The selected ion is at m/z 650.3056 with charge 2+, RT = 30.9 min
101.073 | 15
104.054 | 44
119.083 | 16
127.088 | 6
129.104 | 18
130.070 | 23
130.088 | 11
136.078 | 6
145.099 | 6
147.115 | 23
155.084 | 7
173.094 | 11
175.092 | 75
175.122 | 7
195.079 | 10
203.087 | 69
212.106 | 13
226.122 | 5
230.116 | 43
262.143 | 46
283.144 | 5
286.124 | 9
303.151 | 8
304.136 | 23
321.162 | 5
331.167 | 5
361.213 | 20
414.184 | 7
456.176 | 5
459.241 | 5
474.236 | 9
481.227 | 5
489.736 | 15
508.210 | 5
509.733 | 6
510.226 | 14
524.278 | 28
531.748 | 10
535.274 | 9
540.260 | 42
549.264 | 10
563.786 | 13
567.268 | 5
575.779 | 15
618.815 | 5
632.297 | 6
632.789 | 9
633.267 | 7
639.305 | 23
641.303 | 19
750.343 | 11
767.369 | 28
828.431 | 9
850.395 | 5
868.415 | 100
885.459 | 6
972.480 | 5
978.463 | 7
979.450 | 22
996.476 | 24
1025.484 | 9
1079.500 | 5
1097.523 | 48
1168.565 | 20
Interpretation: MATQTQDYVDK [0.99]
Mods: none; Formula: C54H86N14O21S; Calculated monoisotopic mass: 1298.5813 Da; Mass error: +11.8 ppm; Protein match: LTA synthase family protein (C122C_0978, A0A9Q3SXR4)
Interpreted peaks:
101.073 | 15 immonium Q
104.054 | 44 immonium M
119.083 | 16 ?
127.088 | 6 ?
129.104 | 18 y1-H2O
130.070 | 23 ?
130.088 | 11 y1-NH3
136.078 | 6 immonium Y
145.099 | 6 int AT-CO
147.115 | 23 y1
155.084 | 7 int AT-H2O
173.094 | 11 int AT
175.092 | 75 a2
175.122 | 7 ?
195.079 | 10 ?
203.087 | 69 b2
212.106 | 13 int TQ-H2O
226.122 | 5 ?
230.116 | 43 int TQ
262.143 | 46 y2
283.144 | 5 ?
286.124 | 9 b3-H2O
303.151 | 8 ?
304.136 | 23 b3
321.162 | 5 ?
331.167 | 5 int TQT
361.213 | 20 y3
414.184 | 7 b4-H2O
456.176 | 5 ?
459.241 | 5 ?
474.236 | 9 ?
481.227 | 5 ?
489.736 | 15 y8-H2O²⁺
508.210 | 5 int TQDY
509.733 | 6 ?
510.226 | 14 ?
524.278 | 28 y4
531.748 | 10 ?
535.274 | 9 ?
540.260 | 42 y9-H2O²⁺
549.264 | 10 y9²⁺
563.786 | 13 ?
567.268 | 5 ?
575.779 | 15 y10-H2O²⁺
618.815 | 5 ?
632.297 | 6 ?
632.789 | 9 ?
633.267 | 7 ?
639.305 | 23 y5
641.303 | 19 precursor-H2O²⁺
750.343 | 11 y6-NH3
767.369 | 28 y6
828.431 | 9 ?
850.395 | 5 ?
868.415 | 100 y7
885.459 | 6 ?
972.480 | 5 ?
978.463 | 7 y8-H2O
979.450 | 22 y8-NH3
996.476 | 24 y8
1025.484 | 9 ?
1079.500 | 5 ?
1097.523 | 48 y9
1168.565 | 20 y10

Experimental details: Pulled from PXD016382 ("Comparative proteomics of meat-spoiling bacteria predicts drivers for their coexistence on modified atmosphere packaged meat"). Sample details: material: bacterial cells; medium: meat simulation medium; time: exponential growth phase. The peptides result from digestion with trypsin. Precursors were fragmented using HCD; instrument: Q Exactive HF-X.